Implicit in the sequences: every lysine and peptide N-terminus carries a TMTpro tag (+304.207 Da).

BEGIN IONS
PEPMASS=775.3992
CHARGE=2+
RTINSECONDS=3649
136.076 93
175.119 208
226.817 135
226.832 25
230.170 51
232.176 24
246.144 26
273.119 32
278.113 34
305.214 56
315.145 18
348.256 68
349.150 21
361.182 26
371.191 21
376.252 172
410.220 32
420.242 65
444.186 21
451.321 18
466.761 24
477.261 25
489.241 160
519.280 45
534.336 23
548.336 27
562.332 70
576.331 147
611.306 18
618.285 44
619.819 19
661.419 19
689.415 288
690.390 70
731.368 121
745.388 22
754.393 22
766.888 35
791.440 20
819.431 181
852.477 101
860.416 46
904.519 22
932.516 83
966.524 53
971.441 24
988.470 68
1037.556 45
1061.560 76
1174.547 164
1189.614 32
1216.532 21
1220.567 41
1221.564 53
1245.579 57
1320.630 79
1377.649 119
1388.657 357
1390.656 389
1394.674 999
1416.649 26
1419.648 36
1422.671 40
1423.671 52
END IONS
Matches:
- AWQEIEQADR: 0.99
Error: -1.2 ppm
Intensity explained: 33%
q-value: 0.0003
Explained peaks: y1 at 175.12 | y2-NH3 at 273.12 | intact tag at 305.21 | a1 at 348.26 | y3 at 361.18 | int QEI at 371.19 | b1 at 376.25 | int WQE at 444.19 | y4 at 489.24 | a2 at 534.34 | b2 at 562.33 | y5 at 618.29 | b3 at 690.39 | y6 at 731.37 | parent-NH3(2+) at 766.89 | a4 at 791.44 | b4 at 819.43 | y7 at 860.42 | a5 at 904.52 | b5 at 932.52 | y8-NH3 at 971.44 | y8 at 988.47 | b6 at 1061.56 | y9 at 1174.55 | b7 at 1189.61

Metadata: Digestion was done with trypsin. Data were collected on Orbitrap Fusion Lumos.